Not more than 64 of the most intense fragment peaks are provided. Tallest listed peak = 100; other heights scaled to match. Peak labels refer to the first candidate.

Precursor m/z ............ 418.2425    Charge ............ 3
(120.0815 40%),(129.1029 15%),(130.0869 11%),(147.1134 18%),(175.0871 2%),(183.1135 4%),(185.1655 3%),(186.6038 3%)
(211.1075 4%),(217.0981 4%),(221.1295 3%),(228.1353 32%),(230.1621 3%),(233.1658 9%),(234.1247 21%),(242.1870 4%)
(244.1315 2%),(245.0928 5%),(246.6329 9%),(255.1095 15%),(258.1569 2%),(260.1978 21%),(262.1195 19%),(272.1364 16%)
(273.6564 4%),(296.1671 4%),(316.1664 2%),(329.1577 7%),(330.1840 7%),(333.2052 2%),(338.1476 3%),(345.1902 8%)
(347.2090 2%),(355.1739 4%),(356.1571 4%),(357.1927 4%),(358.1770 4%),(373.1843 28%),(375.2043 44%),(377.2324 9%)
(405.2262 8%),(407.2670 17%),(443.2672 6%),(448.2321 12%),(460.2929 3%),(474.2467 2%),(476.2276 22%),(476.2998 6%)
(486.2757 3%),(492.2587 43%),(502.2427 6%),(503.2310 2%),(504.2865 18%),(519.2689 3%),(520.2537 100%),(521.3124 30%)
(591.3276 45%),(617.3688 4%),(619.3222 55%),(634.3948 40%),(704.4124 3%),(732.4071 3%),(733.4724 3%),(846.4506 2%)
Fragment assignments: {"147.1134": "y1 +K", "260.1978": "y2 +I", "407.2670": "y3 +F", "521.3124": "y4 +N", "634.3948": "y5 +L", "272.1364": "b2 +N(deam)R", "373.1843": "b3 +T", "520.2537": "b4 +F", "619.3222": "b5 +V", "732.4071": "b6 +L", "846.4506": "b7 +N", "129.1029": "y1-H2O", "130.0869": "y1-NH3", "242.1870": "y2-H2O", "504.2865": "y4-NH3", "617.3688": "y5-NH3", "255.1095": "b2-NH3", "355.1739": "b3-H2O", "356.1571": "b3-NH3", "502.2427": "b4-H2O", "503.2310": "b4-NH3", "345.1902": "a3", "492.2587": "a4", "591.3276": "a5", "704.4124": "a6", "228.1353": "int. LN", "230.1621": "int. RT-CO", "234.1247": "int. NF-CO", "258.1569": "int. RT", "262.1195": "int. NF", "375.2043": "int. LNF", "405.2262": "int. RTF", "120.0815": "imm(F)"}
Top hit: N(deam)RTFVLNFIK, firm, 99%
Chemical formula: C59H93N15O15
Calculated monoisotopic mass: 1251.6976 Da
Error: +6.5 ppm
Bonds covered: 8 of 9
Protein: Vitamin K-dependent protein C (PROC, P04070)
Protein's organism: Homo sapiens
Observed mass: 1251.706 Da
Residues whose order the peaks leave open: N1-R2

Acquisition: The biological source of the sample is Homo sapiens. The enzyme used for digestion was trypsin. Spectra were acquired by HCD fragmentation.